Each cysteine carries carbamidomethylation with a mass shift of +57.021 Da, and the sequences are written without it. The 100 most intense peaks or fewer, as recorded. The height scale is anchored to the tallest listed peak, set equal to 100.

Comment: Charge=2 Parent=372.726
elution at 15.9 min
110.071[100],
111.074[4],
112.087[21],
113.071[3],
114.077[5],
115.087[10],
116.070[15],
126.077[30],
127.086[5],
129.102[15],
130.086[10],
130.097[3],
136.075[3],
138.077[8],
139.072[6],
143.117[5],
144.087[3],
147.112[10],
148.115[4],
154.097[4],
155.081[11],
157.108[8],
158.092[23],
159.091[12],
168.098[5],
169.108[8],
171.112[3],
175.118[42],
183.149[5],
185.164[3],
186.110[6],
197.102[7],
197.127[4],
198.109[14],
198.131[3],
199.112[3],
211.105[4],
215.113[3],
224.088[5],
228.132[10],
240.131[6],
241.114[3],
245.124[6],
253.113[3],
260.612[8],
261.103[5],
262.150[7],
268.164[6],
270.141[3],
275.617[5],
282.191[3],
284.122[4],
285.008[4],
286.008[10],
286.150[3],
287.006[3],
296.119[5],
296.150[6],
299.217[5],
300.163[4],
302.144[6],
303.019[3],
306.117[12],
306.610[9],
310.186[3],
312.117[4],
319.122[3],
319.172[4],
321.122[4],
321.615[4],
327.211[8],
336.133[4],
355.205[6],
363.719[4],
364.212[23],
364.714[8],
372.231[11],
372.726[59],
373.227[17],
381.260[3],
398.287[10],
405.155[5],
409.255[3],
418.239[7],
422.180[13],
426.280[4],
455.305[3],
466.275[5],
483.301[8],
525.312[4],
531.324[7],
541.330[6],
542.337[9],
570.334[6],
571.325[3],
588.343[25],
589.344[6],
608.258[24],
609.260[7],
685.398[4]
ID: RGLVGSR
Confidence: 90%
Modifications: none
Matched intensity: 38%
Residues the ladder does not order: none
Marked peaks:
- 372.726: parent++
- 175.118: y(1)
- 588.343: y(6)
- 158.092: y(1)-NH3
- 364.212: parent-NH3++
- 112.087: immonium R-NH3
- 373.227: parent++ isotope
- 398.287: a(4)
- 542.337: a(6)
- 483.301: b(5)
- 327.211: b(3)
- 157.108: y(1)-H2O
- 364.714: parent-NH3++ isotope
- 197.102: b(2)-NH3
- 262.150: y(2)
- 418.239: y(4)
- 531.324: y(5)
- 570.334: b(6)
- 589.344: y(6) isotope
- 245.124: y(2)-NH3
- 302.144: y(3)-NH3
- 466.275: b(5)-NH3
- 299.217: a(3)
- 363.719: parent-H2O++
- 319.172: y(3)
- 426.280: b(4)
- 409.255: b(4)-NH3
- 310.186: b(3)-NH3
- 455.305: a(5)

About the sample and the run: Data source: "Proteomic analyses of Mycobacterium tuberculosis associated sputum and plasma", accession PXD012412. The study covers Mycobacterium tuberculosis and Homo sapiens. Sample details: extract: FASP tryptic digest. Cleavage enzyme: trypsin. Mass spectrometer: Q Exactive. Fragmentation method: HCD.